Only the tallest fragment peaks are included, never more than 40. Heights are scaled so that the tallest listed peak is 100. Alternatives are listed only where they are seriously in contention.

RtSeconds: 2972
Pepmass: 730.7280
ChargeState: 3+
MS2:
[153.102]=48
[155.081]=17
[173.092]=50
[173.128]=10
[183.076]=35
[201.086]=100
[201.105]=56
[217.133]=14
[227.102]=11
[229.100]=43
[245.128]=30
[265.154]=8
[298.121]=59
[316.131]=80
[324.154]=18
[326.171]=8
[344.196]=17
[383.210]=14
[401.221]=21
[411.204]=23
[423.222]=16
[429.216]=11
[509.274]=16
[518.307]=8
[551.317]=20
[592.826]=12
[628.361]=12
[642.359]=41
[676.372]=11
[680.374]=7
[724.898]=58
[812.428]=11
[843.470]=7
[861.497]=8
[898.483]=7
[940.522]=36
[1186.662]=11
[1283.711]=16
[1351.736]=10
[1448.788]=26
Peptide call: EAIPMSIPPEVKFNKPFVF [0.90]
Molecular formula: C106H160N22O26S; Calculated monoisotopic mass: 2189.1595 Da; Error: +1.2 ppm; Intensity explained: 56%; Cleavages seen: 6 of 18; Species: Homo sapiens; Precursor neutral mass: 2189.162 Da; Stretches of unproven order: E1-A2, I3-I7, P9-K12, F13-K15, P16-F17, V18-F19
Peak identities: y2 265.15, y4 509.27, y7 898.48, y11 1351.74, y11²⁺ 676.37, y12 1448.79, y12²⁺ 724.90, b2 201.09, b2-H2O 183.08, a2 173.09, int PMS-H2O 298.12, int PMS 316.13, int PPE 324.15, int PEV 326.17, int PFV 344.20, int PPEV 423.22, int IPMS 429.22, int KFNK 518.31, int PPEVK 551.32

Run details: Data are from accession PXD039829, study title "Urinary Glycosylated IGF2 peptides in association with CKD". Taxonomy: Homo sapiens. Conditions of this sample: material: urine; method: CE-MS/MS, Orbitrap Velos, positive mode, HCD. Measurement was carried out with no protease digestion.